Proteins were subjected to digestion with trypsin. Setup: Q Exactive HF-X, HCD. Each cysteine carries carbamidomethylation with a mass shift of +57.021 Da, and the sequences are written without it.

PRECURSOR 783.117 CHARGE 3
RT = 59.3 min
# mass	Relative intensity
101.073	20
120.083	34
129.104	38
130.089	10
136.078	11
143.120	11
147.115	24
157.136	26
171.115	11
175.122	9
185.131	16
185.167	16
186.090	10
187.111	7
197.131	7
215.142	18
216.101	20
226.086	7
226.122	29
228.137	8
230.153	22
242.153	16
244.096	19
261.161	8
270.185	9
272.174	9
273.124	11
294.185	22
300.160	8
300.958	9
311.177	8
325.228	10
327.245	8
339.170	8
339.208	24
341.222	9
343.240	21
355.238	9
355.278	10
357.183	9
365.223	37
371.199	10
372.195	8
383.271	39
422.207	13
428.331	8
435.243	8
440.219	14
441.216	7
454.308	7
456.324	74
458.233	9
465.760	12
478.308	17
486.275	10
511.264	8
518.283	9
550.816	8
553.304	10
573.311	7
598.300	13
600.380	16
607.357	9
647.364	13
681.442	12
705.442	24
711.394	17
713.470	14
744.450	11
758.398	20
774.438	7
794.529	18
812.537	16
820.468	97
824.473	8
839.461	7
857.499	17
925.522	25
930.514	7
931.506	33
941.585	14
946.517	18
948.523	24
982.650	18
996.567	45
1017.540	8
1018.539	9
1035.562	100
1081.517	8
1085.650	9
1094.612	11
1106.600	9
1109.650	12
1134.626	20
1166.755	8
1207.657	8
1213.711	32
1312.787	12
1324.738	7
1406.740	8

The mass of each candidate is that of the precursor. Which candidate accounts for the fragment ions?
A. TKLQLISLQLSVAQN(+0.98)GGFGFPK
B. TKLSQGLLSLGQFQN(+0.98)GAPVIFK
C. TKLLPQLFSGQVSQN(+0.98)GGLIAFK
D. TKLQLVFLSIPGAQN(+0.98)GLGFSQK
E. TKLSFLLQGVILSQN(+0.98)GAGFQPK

Choice C, TKLLPQLFSGQVSQN(+0.98)GGLIAFK. Ion matches (b and y): 3 for A, 4 for B, 23 for C, 3 for D and 4 for E.

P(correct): 99%
Peaks accounted for: [(101.073, "immonium Q"), (120.083, "immonium F"), (129.104, "y(1)-18"), (130.089, "y(1)-17"), (143.120, "int GL-28"), (147.115, "y(1)"), (157.136, "int IA-28"), (171.115, "int GL"), (185.131, "int IA"), (186.090, "int GQ"), (187.111, "int VS"), (216.101, "int SQ"), (226.122, "int PQ"), (228.137, "int QV"), (230.153, "b(2)"), (242.153, "int QL"), (244.096, "int QN(+0.98)"), (261.161, "int LF"), (273.124, "int SGQ"), (294.185, "y(2)"), (325.228, "b(3)-18"), (339.208, "int LPQ"), (341.222, "b(6)^2"), (343.240, "b(3)"), (355.238, "int GLIA"), (355.278, "int KLL"), (365.223, "y(3)"), (372.195, "int SGQV"), (428.331, "a(4)"), (456.324, "b(4)"), (478.308, "y(4)"), (486.275, "int PQLF"), (518.283, "y(10)^2"), (573.311, "int PQLFS"), (607.357, "b(11)^2"), (681.442, "b(6)"), (705.442, "y(7)"), (794.529, "b(7)"), (820.468, "y(8)"), (931.506, "y(9)-17"), (941.585, "b(8)"), (946.517, "y(18)^2"), (948.523, "y(9)"), (1017.540, "y(10)-18"), (1018.539, "y(10)-17"), (1035.562, "y(10)"), (1085.650, "b(10)"), (1134.626, "y(11)"), (1213.711, "b(11)"), (1312.787, "b(12)"), (1406.740, "y(14)")]